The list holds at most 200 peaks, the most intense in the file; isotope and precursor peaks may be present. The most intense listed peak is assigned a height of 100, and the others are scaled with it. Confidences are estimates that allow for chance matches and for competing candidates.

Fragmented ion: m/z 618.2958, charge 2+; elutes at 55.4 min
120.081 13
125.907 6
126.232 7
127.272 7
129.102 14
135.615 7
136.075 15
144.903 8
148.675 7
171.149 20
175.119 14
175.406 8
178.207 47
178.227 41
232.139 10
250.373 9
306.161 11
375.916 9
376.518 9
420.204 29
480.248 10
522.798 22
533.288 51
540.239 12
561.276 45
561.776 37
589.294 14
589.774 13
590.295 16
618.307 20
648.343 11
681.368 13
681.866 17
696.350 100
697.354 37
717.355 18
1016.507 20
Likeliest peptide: [-17.0265]-QDAK[+114.0429]YLNMR
Chance of being right: 0.99
Formula: C52H82N16O17S | Monoisotopic mass: 1234.5765 Da | Error: +0.5 ppm | Source protein: Vesicle-trafficking protein SEC22b (SEC22B, O75396) | Location: 182-190 | Protein's organism: Homo sapiens | Measured neutral mass: 1234.577 Da
Ions assigned: 136.075 immonium Y, 175.119 y1, 306.161 y2, 420.204 y3, 533.288 y4, 540.239 b4, 696.350 y5, 697.354 y5 isotope

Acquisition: This one is from Homo sapiens. The sample: strain: HEK293T; material: cells; extract: K-ε-GG ubiquitin remnant peptide enrichment. Enzyme: trypsin. MS/MS on Orbitrap Fusion Lumos, fragmentation by HCD.